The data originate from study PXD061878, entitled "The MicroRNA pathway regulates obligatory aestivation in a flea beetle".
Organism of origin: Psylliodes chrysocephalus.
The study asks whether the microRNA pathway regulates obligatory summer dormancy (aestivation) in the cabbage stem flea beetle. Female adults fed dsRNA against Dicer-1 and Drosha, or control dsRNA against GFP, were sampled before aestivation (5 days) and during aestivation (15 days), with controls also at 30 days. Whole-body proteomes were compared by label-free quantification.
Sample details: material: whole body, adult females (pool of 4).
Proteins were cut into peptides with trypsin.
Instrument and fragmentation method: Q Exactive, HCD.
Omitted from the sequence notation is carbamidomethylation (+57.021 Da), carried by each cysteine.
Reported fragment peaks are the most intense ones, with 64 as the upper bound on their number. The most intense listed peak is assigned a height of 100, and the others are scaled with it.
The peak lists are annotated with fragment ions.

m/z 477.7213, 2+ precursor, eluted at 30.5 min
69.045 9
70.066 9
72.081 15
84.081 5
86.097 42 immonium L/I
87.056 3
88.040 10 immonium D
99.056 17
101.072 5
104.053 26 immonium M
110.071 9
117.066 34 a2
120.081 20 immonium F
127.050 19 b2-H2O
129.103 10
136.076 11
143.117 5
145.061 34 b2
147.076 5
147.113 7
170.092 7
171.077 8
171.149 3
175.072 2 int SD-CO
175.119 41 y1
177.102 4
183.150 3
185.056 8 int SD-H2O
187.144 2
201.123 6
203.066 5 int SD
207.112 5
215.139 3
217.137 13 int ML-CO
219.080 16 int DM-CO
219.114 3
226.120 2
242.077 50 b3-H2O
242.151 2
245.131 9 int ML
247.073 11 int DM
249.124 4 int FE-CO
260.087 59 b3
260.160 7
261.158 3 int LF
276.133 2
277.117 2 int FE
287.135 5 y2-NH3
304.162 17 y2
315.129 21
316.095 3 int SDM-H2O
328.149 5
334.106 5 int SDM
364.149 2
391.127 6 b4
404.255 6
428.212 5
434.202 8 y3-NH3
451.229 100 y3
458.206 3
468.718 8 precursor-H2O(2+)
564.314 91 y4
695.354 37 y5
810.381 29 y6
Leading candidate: GSDMLFER
Match confidence: very high
Formula: C40H63N11O14S; Cleavages seen: 6 of 7; Protein's organism: Psylliodes chrysocephalus